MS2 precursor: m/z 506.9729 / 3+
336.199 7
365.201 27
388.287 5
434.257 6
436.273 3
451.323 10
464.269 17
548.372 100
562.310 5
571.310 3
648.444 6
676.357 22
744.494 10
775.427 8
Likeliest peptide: [TMTpro]-EQNVPVPK[TMTpro] (probable, 90%)
Elemental formula: C56[13C]14H117N13[15N]4O19; Theoretical neutral mass: 1517.9063 Da; Intensity explained: 70%; Order not fixed by the main ion series: P5-V6
Assignments: 548.372 (y2); 676.357 (b3); 451.323 (y1); 744.494 (y4); 775.427 (b4); 434.257 (b1); 562.310 (b2)

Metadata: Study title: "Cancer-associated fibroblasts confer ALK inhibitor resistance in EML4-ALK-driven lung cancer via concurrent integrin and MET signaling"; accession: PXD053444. Material from Homo sapiens was analysed. Recorded for this sample: run type: fraction series; extract: whole proteome (no phospho-enrichment); tmt channels: vehicle (DMSO) or ALK inhibitor (AL1), monoculture or coculture with fibroblasts, 4 replicates each; fraction: 12. Protease for the digest: trypsin. The mass spectrometer used for acquisition was Q Exactive.